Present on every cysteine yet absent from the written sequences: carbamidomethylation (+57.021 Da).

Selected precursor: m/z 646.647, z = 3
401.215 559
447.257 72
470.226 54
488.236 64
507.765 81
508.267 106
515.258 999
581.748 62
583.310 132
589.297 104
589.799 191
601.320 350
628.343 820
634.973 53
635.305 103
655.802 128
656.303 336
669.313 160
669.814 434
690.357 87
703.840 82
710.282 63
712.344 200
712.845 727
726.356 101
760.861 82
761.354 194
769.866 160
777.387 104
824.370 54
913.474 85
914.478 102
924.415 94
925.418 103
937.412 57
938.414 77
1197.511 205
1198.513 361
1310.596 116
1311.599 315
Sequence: ISEGTICYTGDILNPER
Posterior probability: 0.99
Runners-up: none
Modifications: only the fixed ones | Monoisotopic mass: 1936.9200 Da | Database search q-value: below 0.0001 | Protein: Pyruvate carboxylase (pycA, A0A0H3JRU9)
Marked peaks:
ion	m/z
y3	401.215
b5-H2O	470.226
b5	488.236
y9^2+	507.765
y4	515.258
b6-H2O	583.310
y10^2+	589.297
b6	601.320
y5	628.343
y11^2+	669.313
b7	761.354
y8	913.474
b8	924.415
b8 13C	925.418
b11	1197.511
b12	1310.596

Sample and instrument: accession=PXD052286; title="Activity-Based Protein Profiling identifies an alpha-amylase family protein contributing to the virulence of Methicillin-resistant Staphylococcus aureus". Derived from Staphylococcus aureus. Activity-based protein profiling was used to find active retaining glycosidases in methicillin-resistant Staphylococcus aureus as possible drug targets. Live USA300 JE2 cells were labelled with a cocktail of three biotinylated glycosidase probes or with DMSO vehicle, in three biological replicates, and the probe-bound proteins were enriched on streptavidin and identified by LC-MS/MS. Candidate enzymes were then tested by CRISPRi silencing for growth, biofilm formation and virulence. Conditions of this sample: strain: USA300 JE2; material: cells; medium: tryptic soy agar with 100 mM MgCl2; time: 24 h growth; extract: streptavidin enrichment of probe-labelled proteins. For digestion, trypsin was used. The peptide ions were fragmented by CID; the mass spectrometer was LTQ Orbitrap.